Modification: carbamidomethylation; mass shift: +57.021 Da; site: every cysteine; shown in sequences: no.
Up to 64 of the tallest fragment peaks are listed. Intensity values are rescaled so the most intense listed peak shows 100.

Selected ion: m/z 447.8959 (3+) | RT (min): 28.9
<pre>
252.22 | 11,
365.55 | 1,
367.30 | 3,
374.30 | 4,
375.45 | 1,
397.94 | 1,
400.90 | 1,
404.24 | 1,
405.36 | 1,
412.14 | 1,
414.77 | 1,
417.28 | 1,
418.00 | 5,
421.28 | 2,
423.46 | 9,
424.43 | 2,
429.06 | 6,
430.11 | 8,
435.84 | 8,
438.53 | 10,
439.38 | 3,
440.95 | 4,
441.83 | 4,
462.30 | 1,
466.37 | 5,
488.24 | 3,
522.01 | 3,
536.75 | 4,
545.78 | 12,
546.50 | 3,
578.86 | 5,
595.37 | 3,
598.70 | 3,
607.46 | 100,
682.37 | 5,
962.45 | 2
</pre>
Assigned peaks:
252.22: y2 +AR[+6.0201]
367.30: y3 +D
466.37: y4 +V
595.37: y5 +E
440.95: y8^2 +PGM
522.01: y9^2 +R[+6.0201]
578.86: y10^2 +N
607.46: y11^2 +G
429.06: y12^3 +A
374.30: b8^2
438.53: b9^2 +E
488.24: b10^2 +V
545.78: b11^2 +D
Sequence: GAGNR[+6.0201]PGMEVDAR[+6.0201] [99%]
Mods: a heavy SILAC label on R5 and a heavy SILAC label on R13; Precursor error: +0.1 ppm; Explained intensity: 71%; Backbone bonds with an ion: 9 of 12; Order not fixed by the main ion series: P6-M8, A12-R13

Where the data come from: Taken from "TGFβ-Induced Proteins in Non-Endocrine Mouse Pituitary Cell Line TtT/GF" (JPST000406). Taxon: Mus musculus. Proteolysis: trypsin. The measurements were made on LTQ Orbitrap. Low-resolution MS/MS; allow 0.5 m/z on fragment masses.